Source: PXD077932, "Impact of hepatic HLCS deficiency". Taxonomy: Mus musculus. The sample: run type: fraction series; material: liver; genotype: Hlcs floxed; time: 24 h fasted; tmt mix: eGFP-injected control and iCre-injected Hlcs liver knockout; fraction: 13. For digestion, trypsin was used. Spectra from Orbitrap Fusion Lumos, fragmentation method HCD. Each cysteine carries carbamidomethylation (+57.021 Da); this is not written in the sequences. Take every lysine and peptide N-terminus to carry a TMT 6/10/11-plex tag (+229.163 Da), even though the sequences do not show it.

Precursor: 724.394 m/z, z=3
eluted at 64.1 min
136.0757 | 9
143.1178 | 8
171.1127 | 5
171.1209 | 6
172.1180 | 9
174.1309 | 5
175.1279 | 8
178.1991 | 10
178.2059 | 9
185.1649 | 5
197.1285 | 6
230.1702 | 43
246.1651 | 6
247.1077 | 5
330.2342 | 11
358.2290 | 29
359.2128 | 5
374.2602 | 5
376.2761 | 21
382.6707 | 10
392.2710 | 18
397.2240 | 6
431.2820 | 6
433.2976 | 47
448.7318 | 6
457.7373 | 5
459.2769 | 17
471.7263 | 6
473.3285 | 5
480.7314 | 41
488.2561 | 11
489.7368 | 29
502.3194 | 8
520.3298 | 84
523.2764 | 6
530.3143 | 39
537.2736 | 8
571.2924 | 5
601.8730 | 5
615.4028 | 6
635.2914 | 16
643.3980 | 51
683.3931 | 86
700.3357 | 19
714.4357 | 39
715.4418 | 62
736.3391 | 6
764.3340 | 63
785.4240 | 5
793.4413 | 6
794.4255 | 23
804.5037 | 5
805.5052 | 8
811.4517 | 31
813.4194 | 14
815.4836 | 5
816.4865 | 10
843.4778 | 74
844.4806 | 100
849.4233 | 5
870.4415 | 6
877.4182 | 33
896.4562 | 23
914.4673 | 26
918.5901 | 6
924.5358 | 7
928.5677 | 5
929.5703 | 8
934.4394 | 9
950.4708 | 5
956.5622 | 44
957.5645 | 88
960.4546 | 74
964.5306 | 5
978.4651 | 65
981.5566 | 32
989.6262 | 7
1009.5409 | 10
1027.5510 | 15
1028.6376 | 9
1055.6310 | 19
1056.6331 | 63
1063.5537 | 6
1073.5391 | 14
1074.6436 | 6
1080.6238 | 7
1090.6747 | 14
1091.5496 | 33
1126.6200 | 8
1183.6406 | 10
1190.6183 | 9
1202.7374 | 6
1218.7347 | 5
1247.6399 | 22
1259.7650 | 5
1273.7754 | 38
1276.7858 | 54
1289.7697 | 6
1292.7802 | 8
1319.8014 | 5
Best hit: EEM[+15.9949]ELTLVGLQYSGK, almost certain
Theoretical neutral mass: 2170.1597 Da; Bonds covered: 14 of 14; Precursor neutral mass: 2170.160 Da
Fragment assignments: y1+ 376.2761; y2+ 433.2976; y3+ 520.3298; y4+ 683.3931; y5+ 811.4517; y6+ 924.5358; y7+ 981.5566; y8+ 1080.6238; b1+ 359.2128; b2+ 488.2561; b3+ 635.2914; b4+ 764.3340; b5+ 877.4182; b6+ 978.4651; b7+ 1091.5496; b8+ 1190.6183; b9+ 1247.6399; y3-H2O+ 502.3194; y5-H2O+ 793.4413; y5-NH3+ 794.4255; y5-H2O++ 397.2240; y7-NH3+ 964.5306; b3-CH4SO+ 571.2924; b4-CH4SO+ 700.3357; b5-CH4SO+ 813.4194; b6-CH4SO+ 914.4673; b6-H2O+ 960.4546; b7-CH4SO+ 1027.5510; b7-H2O+ 1073.5391; b8-CH4SO+ 1126.6200; b9-CH4SO+ 1183.6406; a4+ 736.3391; a5+ 849.4233; a6+ 950.4708; a7+ 1063.5537; imm(Y) 136.0757; intact tag 230.1702